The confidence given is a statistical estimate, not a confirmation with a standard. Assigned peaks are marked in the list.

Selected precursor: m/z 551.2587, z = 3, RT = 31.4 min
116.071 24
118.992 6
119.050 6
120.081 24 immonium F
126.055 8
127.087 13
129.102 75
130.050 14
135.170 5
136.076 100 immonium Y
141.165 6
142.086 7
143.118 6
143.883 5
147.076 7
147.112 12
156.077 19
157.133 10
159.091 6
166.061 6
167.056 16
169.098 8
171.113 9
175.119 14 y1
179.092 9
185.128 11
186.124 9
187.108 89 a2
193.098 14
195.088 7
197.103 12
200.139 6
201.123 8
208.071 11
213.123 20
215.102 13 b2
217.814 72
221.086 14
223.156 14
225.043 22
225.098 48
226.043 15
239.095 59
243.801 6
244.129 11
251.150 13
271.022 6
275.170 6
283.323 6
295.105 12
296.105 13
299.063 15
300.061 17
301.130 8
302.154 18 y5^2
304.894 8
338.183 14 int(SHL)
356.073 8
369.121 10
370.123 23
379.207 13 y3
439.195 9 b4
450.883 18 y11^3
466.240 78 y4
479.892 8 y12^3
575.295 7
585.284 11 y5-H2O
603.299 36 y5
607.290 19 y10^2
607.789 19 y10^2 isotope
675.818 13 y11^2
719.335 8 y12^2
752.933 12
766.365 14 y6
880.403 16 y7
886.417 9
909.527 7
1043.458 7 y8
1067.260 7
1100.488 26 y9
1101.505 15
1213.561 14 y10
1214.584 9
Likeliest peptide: DVSHLGYNYHSGFR
Confidence in the match: 99%
Elemental formula: C74H102N22O22; Monoisotopic mass: 1650.7539 Da; Share of listed intensity explained: 41%; Cleavages seen: 11 of 13; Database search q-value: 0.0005; Source protein: DUF243 domain-containing protein (HERILL_LOCUS932, A0A7R8UBA1); Position in protein: 19-32

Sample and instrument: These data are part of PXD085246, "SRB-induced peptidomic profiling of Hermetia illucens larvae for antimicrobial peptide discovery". Sample organism: Hermetia illucens. Whole larvae collected 24 h after injection were ground in liquid nitrogen and lysed in 8 M urea with protease inhibitor, sonicated and centrifuged; peptides were collected by ultrafiltration and analysed by EASY-nLC 1200 nanoLC-MS/MS on a Q Exactive HF-X. Experimental condition: material: whole larvae; time: fifth-instar larvae, 24 h after challenge; treatment: untreated control; extract: 8 M urea lysate, ultrafiltration filtrate (peptides). The samples were not digested with a protease. Instrument used: Q Exactive HF-X. Fragmentation used: HCD.